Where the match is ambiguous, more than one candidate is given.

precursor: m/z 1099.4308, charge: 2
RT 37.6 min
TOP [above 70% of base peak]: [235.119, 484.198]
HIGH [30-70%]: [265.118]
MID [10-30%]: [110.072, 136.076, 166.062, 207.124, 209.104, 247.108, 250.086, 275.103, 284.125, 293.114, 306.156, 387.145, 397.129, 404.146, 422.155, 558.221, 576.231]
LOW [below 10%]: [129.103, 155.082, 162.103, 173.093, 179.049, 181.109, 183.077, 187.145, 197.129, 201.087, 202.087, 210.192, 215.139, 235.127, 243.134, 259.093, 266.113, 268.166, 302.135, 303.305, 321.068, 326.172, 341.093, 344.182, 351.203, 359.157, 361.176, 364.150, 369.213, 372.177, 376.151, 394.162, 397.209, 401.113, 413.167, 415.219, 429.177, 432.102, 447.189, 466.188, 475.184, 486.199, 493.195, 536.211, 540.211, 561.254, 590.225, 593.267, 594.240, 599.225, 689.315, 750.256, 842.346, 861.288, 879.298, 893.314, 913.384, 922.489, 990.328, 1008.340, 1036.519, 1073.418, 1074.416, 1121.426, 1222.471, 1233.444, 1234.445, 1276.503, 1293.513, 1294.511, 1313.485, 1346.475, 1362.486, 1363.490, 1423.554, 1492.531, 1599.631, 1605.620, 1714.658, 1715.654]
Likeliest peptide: EYEATLEEC[+57.0215]C[+57.0215]AKDDPHAC[+57.0215] (firm, 99%)
Modified residues: carbamidomethylation on C9, carbamidomethylation on C10 and carbamidomethylation on C18
Elemental formula: C88H132N24O36S3
Theoretical neutral mass: 2196.8398 Da
Share of listed intensity explained: 72%
Cleavages seen: 14 of 17
Protein's organism: Bos taurus
Measured neutral mass: 2196.847 Da
Cleavage: one end was not made by the enzyme
Assignments:
imm H: 110.072
imm Y: 136.076
int(AT-H2O): 155.082
int(AT): 173.093
y1: 179.049
int(HA-CO): 181.109
int(EA-H2O): 183.077
int(TL-CO): 187.145
int(TL-H2O): 197.129
int(EA): 201.087
int(PH-CO): 207.124
int(HA): 209.104
int(TL): 215.139
int(PH): 235.119
int(LE): 243.134
y2: 250.086
int(EE): 259.093
a2: 265.118
b2-H2O: 275.103
int(EAT-H2O): 284.125
b2: 293.114
int(EAT): 302.135
int(PHA): 306.156
int(C[+57.0215]C[+57.0215]): 321.068
int(TLE-H2O): 326.172
int(TLE): 344.182
int(KDD): 359.157
int(YEA): 364.150
int(LEE): 372.177
y3: 387.145
a3: 394.162
b3-H2O: 404.146
int(EATL): 415.219
b3: 422.155
y4-H2O: 466.188
b4-H2O: 475.184
y4: 484.198
b4: 493.195
b5-H2O: 576.231
b5: 594.240
y5: 599.225
b6-H2O: 689.315
y7: 842.346
y8: 913.384
y9: 1073.418
y9 iso1: 1074.416
y10: 1233.444
y10 iso1: 1234.445
y11: 1362.486
y11 iso1: 1363.490
b13: 1599.631
b14: 1714.658

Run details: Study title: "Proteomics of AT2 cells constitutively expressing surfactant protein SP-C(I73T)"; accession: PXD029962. Material from Mus musculus was analysed. Experimental condition: strain: C57BL/6J; material: isolated lung alveolar type 2 cells; genotype: Sftpc I73T knock-in with Emc3 deletion in AT2 cells (I73T/CreERT;Emc3 flox/flox). Enzyme used for proteolysis: trypsin. Fragmentation by HCD; spectra measured on Q Exactive HF.